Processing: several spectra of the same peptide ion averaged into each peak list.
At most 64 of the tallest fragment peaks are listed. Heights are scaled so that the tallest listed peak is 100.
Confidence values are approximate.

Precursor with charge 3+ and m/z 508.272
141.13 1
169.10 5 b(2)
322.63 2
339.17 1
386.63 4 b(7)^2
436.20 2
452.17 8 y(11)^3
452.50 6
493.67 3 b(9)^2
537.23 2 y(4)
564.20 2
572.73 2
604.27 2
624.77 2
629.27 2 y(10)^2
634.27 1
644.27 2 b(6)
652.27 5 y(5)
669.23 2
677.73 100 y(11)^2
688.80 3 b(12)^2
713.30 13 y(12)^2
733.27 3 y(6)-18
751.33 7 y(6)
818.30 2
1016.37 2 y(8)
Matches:
* PAPLQHQVDVYQK	99%
Elemental formula: C69H107N19O20
Calculated mass: 1521.7940 Da
Bonds covered: 9 of 12
From protein: Transketolase (Tkt, P50137)
Protein positions: 192-204
Order not fixed by the main ion series: L4-Q5, V10-Q12

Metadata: The biological material was derived from Rattus norvegicus. These are CID spectra. Low-resolution MS/MS; allow 0.5 m/z on fragment masses.